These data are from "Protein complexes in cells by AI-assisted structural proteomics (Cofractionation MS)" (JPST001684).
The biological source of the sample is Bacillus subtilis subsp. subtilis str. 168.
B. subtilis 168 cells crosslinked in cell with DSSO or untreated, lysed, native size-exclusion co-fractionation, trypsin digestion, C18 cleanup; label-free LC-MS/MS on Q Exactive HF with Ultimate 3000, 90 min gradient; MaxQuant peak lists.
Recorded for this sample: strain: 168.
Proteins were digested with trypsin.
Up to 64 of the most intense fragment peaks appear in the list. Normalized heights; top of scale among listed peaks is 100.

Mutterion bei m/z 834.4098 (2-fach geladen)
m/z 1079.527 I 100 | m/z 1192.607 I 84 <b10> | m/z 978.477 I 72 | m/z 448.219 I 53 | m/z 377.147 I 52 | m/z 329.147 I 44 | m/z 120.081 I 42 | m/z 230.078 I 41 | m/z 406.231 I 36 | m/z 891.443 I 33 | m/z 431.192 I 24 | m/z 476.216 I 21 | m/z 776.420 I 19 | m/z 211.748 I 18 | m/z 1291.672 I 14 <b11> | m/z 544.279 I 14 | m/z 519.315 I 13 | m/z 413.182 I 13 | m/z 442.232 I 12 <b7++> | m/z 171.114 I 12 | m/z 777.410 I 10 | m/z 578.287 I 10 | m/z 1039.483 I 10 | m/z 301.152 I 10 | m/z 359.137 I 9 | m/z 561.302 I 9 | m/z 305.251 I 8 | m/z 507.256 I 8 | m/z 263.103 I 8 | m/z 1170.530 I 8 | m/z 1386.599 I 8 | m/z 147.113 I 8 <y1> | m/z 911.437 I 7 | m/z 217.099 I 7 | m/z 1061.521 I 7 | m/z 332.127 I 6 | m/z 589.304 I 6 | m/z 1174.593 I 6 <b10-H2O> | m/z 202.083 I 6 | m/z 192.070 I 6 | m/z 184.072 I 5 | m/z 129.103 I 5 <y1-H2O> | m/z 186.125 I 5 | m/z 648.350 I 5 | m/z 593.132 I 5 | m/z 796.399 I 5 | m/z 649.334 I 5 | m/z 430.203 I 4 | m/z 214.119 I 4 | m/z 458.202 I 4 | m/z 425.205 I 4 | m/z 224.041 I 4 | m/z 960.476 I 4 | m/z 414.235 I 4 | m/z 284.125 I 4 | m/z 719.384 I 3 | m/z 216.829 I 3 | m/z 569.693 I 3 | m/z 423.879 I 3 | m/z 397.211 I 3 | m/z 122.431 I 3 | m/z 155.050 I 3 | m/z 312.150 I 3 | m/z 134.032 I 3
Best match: KHKNPYDHTAVDDK (very likely, 85%)
PTMs: none
Formula: C72H110N22O24
Calculated mass: 1666.8063 Da
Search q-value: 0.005
Protein: Uncharacterized protein YqkK (yqkK, P54573)
Location: 49-62
Neutral mass: 1666.805 Da
Order taken from the database: K1-D7, H8-A10